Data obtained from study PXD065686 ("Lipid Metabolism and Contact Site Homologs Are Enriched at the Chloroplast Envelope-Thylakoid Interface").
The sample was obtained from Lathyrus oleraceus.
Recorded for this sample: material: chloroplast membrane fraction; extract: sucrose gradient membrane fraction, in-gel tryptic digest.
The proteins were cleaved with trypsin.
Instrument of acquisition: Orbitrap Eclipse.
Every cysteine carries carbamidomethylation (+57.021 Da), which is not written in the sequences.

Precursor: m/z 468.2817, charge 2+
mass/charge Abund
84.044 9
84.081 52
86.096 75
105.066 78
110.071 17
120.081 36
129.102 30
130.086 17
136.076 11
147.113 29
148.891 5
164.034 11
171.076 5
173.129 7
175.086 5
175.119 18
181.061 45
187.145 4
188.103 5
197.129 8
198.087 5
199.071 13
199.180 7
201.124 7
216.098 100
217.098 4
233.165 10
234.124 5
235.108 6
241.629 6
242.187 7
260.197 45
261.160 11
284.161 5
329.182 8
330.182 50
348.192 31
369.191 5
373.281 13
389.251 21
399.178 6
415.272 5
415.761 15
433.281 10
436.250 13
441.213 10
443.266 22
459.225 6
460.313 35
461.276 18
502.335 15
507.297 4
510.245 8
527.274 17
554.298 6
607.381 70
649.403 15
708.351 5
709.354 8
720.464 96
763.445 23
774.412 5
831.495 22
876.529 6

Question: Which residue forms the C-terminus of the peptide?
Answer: Lysine, symbol K.

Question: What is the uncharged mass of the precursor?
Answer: A neutral mass of 934.549 Da follows from (m/z − 1.00728) × 2.

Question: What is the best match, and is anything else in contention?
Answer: SQIFSILK (prob. 0.99)

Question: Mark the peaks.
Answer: 84.044 -> Imm-Q-NH3, 84.081 -> Imm-K-NH3, 86.096 -> Imm-L/I, 120.081 -> Imm-F, 129.102 -> y1-H2O+, 130.086 -> y1-NH3+, 147.113 -> y1+, 173.129 -> internal SI-CO, 188.103 -> a2+, 198.087 -> b2-H2O+, 199.071 -> b2-NH3+, 201.124 -> internal SI, 216.098 -> b2+, 217.098 -> internal FS-H2O, 233.165 -> internal IF-CO, 235.108 -> internal FS, 242.187 -> y2-H2O+, 260.197 -> y2+, 261.160 -> internal IF, 329.182 -> b3+, 330.182 -> internal IFS-H2O, 348.192 -> internal IFS, 373.281 -> y3+, 415.761 -> y7-H2O++, 459.225 -> b4-NH3+, 460.313 -> y4+, 461.276 -> internal IFSI, 607.381 -> y5+, 720.464 -> y6+, 831.495 -> y7-NH3+

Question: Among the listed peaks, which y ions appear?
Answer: y1, y2, y3, y4, y5 and y6.